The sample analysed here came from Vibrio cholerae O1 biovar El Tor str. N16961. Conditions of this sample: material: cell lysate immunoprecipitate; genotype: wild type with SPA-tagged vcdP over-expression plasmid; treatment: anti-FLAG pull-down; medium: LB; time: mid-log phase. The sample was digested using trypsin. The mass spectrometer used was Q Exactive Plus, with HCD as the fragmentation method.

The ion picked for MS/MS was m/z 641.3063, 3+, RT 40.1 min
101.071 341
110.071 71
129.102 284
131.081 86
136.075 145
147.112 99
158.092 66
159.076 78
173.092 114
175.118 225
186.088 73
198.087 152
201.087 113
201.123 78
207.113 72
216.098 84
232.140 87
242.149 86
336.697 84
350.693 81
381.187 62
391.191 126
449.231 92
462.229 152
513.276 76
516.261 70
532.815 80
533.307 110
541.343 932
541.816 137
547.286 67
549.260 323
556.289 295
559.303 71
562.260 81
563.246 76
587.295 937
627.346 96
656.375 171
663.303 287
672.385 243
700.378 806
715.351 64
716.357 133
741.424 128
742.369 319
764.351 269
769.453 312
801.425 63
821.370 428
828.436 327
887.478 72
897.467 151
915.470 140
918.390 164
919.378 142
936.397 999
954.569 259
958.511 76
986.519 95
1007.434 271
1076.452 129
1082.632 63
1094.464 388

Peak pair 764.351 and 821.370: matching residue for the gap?
Gap: 57.019 | Match: glycine (G) | Residue mass: 57.021

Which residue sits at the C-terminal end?
Residue: arginine (R).

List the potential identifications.
MRDLALQSAN[Deamidated]GTNSASER
Conf.: secure

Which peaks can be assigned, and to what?
immonium Q	101.071
int. SA-CO	131.081
y1-NH3	158.092
int. SA	159.076
y1	175.118
int. QS-H2O	198.087
int. QS	216.098
int. LQ	242.149
b6^2+	350.693
y3	391.191
b8-H2O^2+	449.231
y4	462.229
b4	516.261
y5	549.260
a5	559.303
b5	587.295
y6	663.303
a6	672.385
b6	700.378
y7	764.351
y8	821.370
b7	828.436
a8	887.478
b8	915.470
y9-H2O	918.390
y9-NH3	919.378
y9	936.397
y10	1007.434
y11-H2O	1076.452
y11	1094.464

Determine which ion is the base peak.
Ion y9 is the peak at m/z 936.397: the last 9 residues (NGTNSASER), charge 1+.

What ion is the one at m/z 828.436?
The signal at m/z 828.436 is annotated b7: the first 7 residues (MRDLALQ), charge 1+.